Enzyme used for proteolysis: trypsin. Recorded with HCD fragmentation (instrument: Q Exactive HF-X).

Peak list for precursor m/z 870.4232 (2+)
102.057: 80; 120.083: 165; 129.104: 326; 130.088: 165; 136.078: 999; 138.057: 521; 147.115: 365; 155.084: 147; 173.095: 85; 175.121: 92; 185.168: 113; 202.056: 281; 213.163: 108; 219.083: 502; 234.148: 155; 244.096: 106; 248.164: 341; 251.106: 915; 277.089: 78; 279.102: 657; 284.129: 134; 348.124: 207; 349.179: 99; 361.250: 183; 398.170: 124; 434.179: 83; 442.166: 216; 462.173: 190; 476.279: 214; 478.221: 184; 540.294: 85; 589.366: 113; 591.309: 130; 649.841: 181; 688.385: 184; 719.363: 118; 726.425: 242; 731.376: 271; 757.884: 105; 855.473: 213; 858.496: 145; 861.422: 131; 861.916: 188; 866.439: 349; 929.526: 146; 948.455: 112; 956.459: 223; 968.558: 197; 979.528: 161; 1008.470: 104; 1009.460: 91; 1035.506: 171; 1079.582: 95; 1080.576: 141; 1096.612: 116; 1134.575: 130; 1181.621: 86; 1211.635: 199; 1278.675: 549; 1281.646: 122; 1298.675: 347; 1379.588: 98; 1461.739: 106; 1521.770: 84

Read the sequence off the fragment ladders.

At charge 2+, a precursor m/z of 870.4232 gives a neutral mass of 1738.832 Da.

y ladder, read from the C-terminal end, beginning with water plus a proton (19.018):
y1 147.115: +128.097 = K
y2 248.164: +101.049 = T
y3 361.250: +113.086 = L/I
y4 476.279: +115.029 = D
y5 589.366: +113.087 = L/I
y6 726.425: +137.059 = H
y7 855.473: +129.048 = E
y8 968.558: +113.085 = L/I
y9 1096.612: +128.054 = Q
y10 1211.635: +115.023 = D
y11 1298.675: +87.040 = S
y12 1461.739: +163.064 = Y
Subtract the last y ion from the whole peptide (MH+): 278.10 = maybe D + Y, or F + M; order not shown

With a proton (1.007) as the starting point, the b ladder from the N-terminus reads:
b2 279.102: +278.095 = maybe D + Y, or F + M, or M + M(+15.99); order not shown
b3 442.166: +163.064 = Y
b ion 1379.588: +937.422 = a stretch that the mass alone does not identify
From the final b ion to the full peptide (MH+, water subtracted): 342.24 = a stretch that the mass alone does not identify

Combined: <278.095>YSDQLEHLDLTK. These steps give only the mass of each gap. Mass does not tell L from I, so L stands for either.

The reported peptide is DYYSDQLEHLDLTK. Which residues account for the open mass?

DY weighs 278.090, for the gap of 278.095.
Whole peptide: calculated 1738.805 Da, measured 1738.832.

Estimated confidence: 99%
Explained peaks: E immonium at 102.057, y(1)-H2O at 129.104, y(1)-NH3 at 130.088, Y immonium at 136.078, y(1) at 147.115, internal DQ at 244.096, y(2) at 248.164, a(2) at 251.106, b(2) at 279.102, y(3) at 361.250, b(3) at 442.166, y(4) at 476.279, y(9)-NH3²⁺ at 540.294, y(5) at 589.366, y(11)²⁺ at 649.841, y(6) at 726.425, y(12)²⁺ at 731.376, y(7) at 855.473, parent-H2O²⁺ at 861.422, parent-NH3²⁺ at 861.916, y(8) at 968.558, y(9)-NH3 at 1079.582, y(9) at 1096.612, y(10) at 1211.635, y(11)-NH3 at 1281.646, y(11) at 1298.675, b(11) at 1379.588, y(12) at 1461.739
Likely interfering peptide: AM(+15.99)ENPTTIFQIEDSK, charge 2, m/z 870.42; its peaks: b(2) at 219.083, y(2) at 234.148, b(3) at 348.124, y(3) at 349.179, b(4) at 462.173, y(4) at 478.221, y(5) at 591.309, y(6) at 719.363, y(7) at 866.439, y(8) at 979.528, y(9) at 1080.576, y(10) at 1181.621, y(11) at 1278.675, y(13) at 1521.770